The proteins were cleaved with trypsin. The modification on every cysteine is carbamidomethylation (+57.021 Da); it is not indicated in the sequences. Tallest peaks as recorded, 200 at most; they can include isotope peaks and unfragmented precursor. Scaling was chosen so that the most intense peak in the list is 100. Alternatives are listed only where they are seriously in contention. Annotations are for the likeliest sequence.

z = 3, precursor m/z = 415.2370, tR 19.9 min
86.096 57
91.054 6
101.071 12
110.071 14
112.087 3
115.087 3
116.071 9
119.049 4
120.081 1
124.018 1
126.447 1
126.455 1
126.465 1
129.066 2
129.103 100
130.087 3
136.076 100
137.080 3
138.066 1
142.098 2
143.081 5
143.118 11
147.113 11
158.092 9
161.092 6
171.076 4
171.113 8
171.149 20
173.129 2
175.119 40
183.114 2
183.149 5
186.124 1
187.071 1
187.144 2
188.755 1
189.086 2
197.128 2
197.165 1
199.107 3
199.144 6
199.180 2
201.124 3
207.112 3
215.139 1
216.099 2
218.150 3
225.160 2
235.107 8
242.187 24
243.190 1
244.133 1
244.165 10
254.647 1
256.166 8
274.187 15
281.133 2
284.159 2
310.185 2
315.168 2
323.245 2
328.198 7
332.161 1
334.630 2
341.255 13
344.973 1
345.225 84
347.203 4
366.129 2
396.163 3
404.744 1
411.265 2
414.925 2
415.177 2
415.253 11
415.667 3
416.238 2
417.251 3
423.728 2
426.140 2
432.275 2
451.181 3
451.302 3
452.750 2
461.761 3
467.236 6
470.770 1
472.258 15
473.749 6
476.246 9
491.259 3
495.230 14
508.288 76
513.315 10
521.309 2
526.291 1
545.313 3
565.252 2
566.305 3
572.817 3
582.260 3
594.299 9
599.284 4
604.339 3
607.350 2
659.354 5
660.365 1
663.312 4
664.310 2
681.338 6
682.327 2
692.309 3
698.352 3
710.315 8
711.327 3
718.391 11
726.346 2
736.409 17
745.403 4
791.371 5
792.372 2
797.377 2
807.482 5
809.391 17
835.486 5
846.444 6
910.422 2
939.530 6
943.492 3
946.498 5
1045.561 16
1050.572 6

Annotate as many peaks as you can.
175.119: y1 +R, 347.203: y3 +AT, 476.246: y4 +E, 604.339: y5 +K, 718.391: y6 +N, 946.498: y8 +DL, 473.749: y8^2, 1045.561: y9 +V, 572.817: y10^2 +V, 199.144: b2 +VV, 158.092: y1-NH3, 526.291: b10-H2O^2, 171.149: a2, 86.096: Imm-L/I, 112.087: Imm-R-NH3

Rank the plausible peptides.
* VVVDLNKEATR (almost certain, 99%)
Probably mixed in: LKVSGGGHVSQVYAVR [z=4] - 242.187: b2, 274.187: y2, 341.255: b3, 345.225: y3, 508.288: y4, 736.409: b8, 1050.572: b11